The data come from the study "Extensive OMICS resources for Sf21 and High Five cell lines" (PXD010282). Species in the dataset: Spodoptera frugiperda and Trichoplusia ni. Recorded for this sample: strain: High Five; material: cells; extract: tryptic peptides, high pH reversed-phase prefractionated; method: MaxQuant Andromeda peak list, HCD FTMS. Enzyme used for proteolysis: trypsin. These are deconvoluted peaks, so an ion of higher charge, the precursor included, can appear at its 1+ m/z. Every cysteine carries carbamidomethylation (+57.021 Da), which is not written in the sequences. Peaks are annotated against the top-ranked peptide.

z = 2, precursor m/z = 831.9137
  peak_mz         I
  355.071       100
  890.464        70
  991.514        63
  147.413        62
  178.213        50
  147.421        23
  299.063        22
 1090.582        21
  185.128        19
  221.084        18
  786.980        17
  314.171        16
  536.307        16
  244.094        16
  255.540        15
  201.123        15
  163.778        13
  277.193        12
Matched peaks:
  536.31 y4
  890.46 y7
  991.51 y8
  1090.58 y9
  201.12 b2
Candidate sequences: {"ISENEVTPQEFIEK": 0.90}
PTMs: none; Monoisotopic mass: 1661.8148 Da; Explained intensity: 33%; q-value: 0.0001; Species: Trichoplusia ni; Observed mass: 1661.813 Da; Residues whose order the peaks leave open: I1-S2, E3-E5, P8-E10, F11-K14